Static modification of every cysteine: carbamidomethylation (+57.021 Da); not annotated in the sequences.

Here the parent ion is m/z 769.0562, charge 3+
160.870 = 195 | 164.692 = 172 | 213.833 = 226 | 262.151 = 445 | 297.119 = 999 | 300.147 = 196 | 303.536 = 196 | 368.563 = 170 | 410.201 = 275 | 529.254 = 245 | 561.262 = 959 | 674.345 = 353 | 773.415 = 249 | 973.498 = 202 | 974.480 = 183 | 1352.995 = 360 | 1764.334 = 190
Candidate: (ac)-ANSLTPELTSYLEAVLPSDSR
P(correct): 90%
Other contenders: none found
Mods: acetylation on the N-terminus; Molecular formula: C100H161N25O37; Precursor error: -0.8 ppm; Organism: Verticillium dahliae; Observed mass: 2304.147 Da; Order not shown by the fragments: A1-L12, E13-A14, P17-D19, S20-R21
Annotation:
| m/z | ion |
|---|---|
| 262.151 | y2 |
| 561.262 | y5 |
| 674.345 | y6 |
| 773.415 | y7 |
| 973.498 | y9 |
| 297.119 | b3-H2O |
| 410.201 | b4-H2O |

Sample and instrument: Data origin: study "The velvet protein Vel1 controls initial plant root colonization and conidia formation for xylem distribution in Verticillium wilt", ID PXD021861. Species: Verticillium dahliae JR2. Mycelium grown 72 h in potato dextrose medium; lysate GFP-Trap pull-down, glycine elution, chloroform-methanol precipitation, RapiGest, trypsin digestion, StageTip cleanup; nanoLC on PepMap C18 50 cm column, Q Exactive HF, HCD, label-free quantification. Sample conditions: strain: JR2; material: mycelium; medium: potato dextrose medium; time: 72 h growth; extract: GFP-Trap affinity pull-down. Digest: trypsin. Mass spectrometer: Q Exactive HF. Where isotope peaks gave a fragment's charge, it was converted to its singly charged m/z.